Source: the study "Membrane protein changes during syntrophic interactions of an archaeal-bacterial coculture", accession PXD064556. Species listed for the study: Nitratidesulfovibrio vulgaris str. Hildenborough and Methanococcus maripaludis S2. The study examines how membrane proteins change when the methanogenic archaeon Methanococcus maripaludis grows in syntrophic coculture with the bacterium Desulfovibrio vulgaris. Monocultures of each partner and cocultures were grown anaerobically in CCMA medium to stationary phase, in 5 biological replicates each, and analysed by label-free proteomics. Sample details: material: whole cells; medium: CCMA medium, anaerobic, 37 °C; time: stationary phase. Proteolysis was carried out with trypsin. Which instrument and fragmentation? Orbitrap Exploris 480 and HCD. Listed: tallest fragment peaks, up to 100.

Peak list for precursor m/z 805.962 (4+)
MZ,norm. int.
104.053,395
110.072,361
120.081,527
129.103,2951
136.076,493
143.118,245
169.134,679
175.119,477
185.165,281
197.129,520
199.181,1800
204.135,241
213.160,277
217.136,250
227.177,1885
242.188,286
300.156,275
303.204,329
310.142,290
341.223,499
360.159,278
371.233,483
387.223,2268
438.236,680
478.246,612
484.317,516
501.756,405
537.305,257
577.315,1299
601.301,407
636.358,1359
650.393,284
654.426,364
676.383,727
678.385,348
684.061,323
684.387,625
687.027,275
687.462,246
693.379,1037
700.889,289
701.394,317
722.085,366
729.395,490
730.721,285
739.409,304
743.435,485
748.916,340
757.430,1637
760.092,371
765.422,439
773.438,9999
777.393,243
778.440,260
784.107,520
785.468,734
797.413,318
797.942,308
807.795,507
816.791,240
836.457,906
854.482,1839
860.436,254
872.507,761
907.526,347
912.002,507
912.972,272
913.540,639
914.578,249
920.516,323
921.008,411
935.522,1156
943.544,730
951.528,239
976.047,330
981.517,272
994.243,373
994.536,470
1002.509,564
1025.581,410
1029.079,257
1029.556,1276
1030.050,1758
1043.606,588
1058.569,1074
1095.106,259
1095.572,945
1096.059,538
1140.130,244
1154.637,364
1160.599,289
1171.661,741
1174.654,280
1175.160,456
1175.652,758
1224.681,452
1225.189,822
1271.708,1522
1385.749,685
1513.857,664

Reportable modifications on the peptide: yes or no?
No, none to report.

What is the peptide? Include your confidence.
KLEIGLMKPFDQLPPDKVLDAVPVVTAMR
P(correct): 90%

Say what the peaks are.
104.05 → immonium M
120.08 → immonium F
169.13 → VP-CO internal
175.12 → y(1)
185.17 → VL-CO internal
197.13 → VP internal
213.16 → VL internal
242.19 → b(2)
300.16 → EIG internal
310.14 → PPD internal
360.16 → PFD internal
371.23 → b(3)
387.22 → y(7)²⁺
438.24 → PPDK internal
478.25 → y(4)
484.32 → b(4)
537.31 → PPDKV internal
577.32 → y(5)
601.30 → PFDQL internal
650.39 → PPDKVL internal
654.43 → b(6)
676.38 → y(6)
684.06 → b(18)³⁺
700.89 → b(12)²⁺
701.39 → b(12)²⁺ iso1
748.92 → b(13)-NH3²⁺
757.43 → b(13)²⁺
760.09 → b(20)³⁺
773.44 → y(7)
785.47 → b(7)
816.79 → b(22)³⁺
854.48 → b(15)²⁺
872.51 → y(8)
912.00 → b(16)²⁺
943.54 → y(9)
976.05 → b(17)²⁺
1025.58 → b(18)²⁺
1058.57 → y(10)
1154.64 → y(21)²⁺
1171.66 → y(11)
1175.16 → b(21)²⁺
1175.65 → b(21)²⁺ iso1
1224.68 → b(22)²⁺
1225.19 → b(22)²⁺ iso1
1513.86 → b(13)